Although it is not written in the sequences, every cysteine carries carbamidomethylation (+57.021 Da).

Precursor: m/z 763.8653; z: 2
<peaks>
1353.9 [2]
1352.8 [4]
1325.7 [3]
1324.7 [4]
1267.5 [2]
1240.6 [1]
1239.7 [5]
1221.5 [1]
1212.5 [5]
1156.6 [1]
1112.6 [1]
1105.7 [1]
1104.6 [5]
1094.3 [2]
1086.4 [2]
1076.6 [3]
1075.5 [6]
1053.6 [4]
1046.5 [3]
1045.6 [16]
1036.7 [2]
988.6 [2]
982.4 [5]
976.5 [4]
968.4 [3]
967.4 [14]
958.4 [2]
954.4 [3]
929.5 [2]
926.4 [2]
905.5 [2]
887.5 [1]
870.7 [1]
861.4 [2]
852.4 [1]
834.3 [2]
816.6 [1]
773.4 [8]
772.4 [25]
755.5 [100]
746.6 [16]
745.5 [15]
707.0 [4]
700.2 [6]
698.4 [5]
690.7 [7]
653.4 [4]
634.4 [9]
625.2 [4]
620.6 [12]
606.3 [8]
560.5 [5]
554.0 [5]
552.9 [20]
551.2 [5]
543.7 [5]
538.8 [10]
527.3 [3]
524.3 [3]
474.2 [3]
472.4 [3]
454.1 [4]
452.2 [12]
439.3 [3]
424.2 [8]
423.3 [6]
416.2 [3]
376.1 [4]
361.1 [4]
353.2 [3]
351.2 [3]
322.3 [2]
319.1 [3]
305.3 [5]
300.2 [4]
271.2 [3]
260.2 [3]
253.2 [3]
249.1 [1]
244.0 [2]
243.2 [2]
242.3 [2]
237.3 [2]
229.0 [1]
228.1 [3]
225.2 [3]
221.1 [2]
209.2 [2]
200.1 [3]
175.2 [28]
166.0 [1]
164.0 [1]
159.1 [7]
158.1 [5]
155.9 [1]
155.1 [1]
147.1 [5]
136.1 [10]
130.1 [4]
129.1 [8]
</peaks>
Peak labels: 147.1: y1; 260.2: y2; 423.3: y3; 976.5: y8; 1075.5: y9; 538.8: y9^2; 129.1: b2; 200.1: b3; 452.2: b5; 551.2: b6; 852.4: b9; 967.4: b10; 1104.6: b11; 552.9: b11^2; 1267.5: b12; 634.4: b12^2; 1086.4: b11-H2O; 424.2: a5; 136.1: immonium Y; 968.4: b10 13C; 1105.7: b11 13C
Interpretation: GAADHVDSVDHYLK [firm, 99%]
Monoisotopic mass: 1525.7161 Da; Intensity explained: 24%; Bonds covered: 9 of 13; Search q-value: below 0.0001

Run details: Sample source (organism): Mycolicibacterium smegmatis. Sample details: material: whole cells; medium: Middlebrook 7H9; time: mid-exponential phase (OD600 0.8); genotype: nagA deletion mutant. The proteins underwent trypsin digestion. Note that the instrument was Orbitrap Fusion. Fragments were measured at unit resolution, so match them within 0.5 m/z.